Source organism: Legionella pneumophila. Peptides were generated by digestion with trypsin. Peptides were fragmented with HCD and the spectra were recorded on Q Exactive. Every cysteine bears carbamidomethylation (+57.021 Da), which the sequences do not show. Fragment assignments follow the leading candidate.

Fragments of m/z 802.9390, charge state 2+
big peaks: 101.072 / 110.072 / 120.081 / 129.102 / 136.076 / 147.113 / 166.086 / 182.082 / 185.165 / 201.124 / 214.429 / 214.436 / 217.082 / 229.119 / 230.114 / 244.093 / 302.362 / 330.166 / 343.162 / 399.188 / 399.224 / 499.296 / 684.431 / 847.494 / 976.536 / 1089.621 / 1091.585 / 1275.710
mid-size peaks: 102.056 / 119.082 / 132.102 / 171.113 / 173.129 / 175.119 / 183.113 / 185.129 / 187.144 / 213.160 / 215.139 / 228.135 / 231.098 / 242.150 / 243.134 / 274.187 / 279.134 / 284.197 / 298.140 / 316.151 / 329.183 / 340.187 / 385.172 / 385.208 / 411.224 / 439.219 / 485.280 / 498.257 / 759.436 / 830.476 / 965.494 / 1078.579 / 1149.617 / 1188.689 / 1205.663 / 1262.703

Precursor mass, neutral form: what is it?
1603.863 Da, from (m/z − 1.00728) × 2.

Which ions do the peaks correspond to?
1089.62 = y9+, 136.08 = Y immonium, 217.08 = b2+, 684.43 = y6+, 976.54 = y8+, 399.19 = b4-H2O+, 129.10 = y1-H2O+, 847.49 = y7+, 147.11 = y1+, 330.17 = b3+, 1275.71 = y11+, 298.14 = internal DLS-H2O, 340.19 = internal PLE, 102.06 = E immonium, 1188.69 = y10+, 316.15 = internal DLS, 498.26 = b5-H2O+

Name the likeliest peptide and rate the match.
1. TDLSVIEYPLEVVK, 90%